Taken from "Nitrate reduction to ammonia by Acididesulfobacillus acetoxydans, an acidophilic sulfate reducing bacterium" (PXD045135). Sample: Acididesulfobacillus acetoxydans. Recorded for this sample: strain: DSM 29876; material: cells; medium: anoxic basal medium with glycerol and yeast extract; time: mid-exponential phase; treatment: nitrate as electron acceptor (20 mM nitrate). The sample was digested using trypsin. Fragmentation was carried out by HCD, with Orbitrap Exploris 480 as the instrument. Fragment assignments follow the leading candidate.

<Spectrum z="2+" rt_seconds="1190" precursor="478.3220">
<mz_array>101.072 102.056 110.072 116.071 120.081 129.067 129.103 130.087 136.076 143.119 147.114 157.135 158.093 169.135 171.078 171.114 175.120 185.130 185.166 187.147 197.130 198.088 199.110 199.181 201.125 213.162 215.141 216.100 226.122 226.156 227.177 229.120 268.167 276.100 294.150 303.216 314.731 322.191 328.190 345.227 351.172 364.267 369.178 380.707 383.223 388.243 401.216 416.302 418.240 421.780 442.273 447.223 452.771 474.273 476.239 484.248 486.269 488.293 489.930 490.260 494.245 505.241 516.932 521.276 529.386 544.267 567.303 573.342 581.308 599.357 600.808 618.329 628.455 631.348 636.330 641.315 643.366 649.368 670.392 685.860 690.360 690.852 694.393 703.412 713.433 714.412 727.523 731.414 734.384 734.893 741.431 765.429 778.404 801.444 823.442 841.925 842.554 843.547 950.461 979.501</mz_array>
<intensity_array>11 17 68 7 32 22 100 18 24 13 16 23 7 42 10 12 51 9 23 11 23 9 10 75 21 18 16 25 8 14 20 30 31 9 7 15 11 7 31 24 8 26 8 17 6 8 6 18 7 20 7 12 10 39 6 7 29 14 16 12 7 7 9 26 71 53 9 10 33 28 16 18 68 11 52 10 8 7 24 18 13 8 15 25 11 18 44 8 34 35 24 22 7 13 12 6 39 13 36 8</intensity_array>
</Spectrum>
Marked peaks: y1 at 175.120 | y2 at 303.216 | y3 at 416.302 | y4 at 529.386 | y5 at 628.455 | y5++ at 314.731 | y6 at 727.523 | y6++ at 364.267 | y7 at 842.554 | y7++ at 421.780 | b2 at 229.120 | b3 at 328.190 | y1-NH3 at 158.093 | a2 at 201.125
Peptide: LDVVLLKR
Estimated probability: 0.99
Close rivals: n/a
Chemical formula: C44H82N12O11 | Theoretical neutral mass: 954.6226 Da | Precursor error: +7.2 ppm | Bond coverage: 7 of 7 | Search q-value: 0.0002 | Organism: Acididesulfobacillus acetoxydans | Stretches of unproven order: none
Looks chimeric with: RSLELAAIYDRK/3 at m/z 478.94, with y1 at 147.114 | b4 at 486.269 | y4 at 581.308 | b5 at 599.357 | b6 at 670.392 | y5 at 694.393 | b7 at 741.431 | y6 at 765.429